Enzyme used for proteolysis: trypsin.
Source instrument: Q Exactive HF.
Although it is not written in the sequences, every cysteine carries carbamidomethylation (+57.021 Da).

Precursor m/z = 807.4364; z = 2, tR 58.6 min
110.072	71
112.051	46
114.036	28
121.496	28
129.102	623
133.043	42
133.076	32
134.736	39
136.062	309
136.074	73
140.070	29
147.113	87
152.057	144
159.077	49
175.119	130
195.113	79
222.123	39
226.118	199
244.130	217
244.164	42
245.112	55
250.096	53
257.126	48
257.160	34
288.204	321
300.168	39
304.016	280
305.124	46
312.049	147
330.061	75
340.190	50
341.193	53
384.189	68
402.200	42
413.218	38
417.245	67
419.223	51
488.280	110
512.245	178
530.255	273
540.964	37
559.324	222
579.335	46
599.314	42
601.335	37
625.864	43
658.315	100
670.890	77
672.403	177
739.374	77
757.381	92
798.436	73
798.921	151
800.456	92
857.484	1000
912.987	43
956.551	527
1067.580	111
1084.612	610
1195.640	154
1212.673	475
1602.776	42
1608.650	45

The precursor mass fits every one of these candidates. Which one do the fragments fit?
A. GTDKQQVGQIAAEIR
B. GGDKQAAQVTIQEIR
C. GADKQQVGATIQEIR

Select A (GTDKQQVGQIAAEIR).

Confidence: 99%
Peak assignments:
| m/z | ion |
|---|---|
| 159.08 | b2 |
| 175.12 | y1 |
| 244.13 | internal DK |
| 257.13 | internal QQ |
| 257.16 | internal KQ |
| 288.20 | y2 |
| 384.19 | b4-18 |
| 402.20 | b4 |
| 417.25 | y3 |
| 488.28 | y4 |
| 512.25 | b5-18 |
| 530.26 | b5 |
| 559.32 | y5 |
| 599.31 | b12^2 |
| 658.32 | b6 |
| 670.89 | y12^2 |
| 672.40 | y6 |
| 739.37 | b7-18 |
| 757.38 | b7 |
| 798.44 | precursor-18^2 |
| 798.92 | precursor-17^2 |
| 800.46 | y7 |
| 857.48 | y8 |
| 956.55 | y9 |
| 1067.58 | y10-17 |
| 1084.61 | y10 |
| 1195.64 | y11-17 |
| 1212.67 | y11 |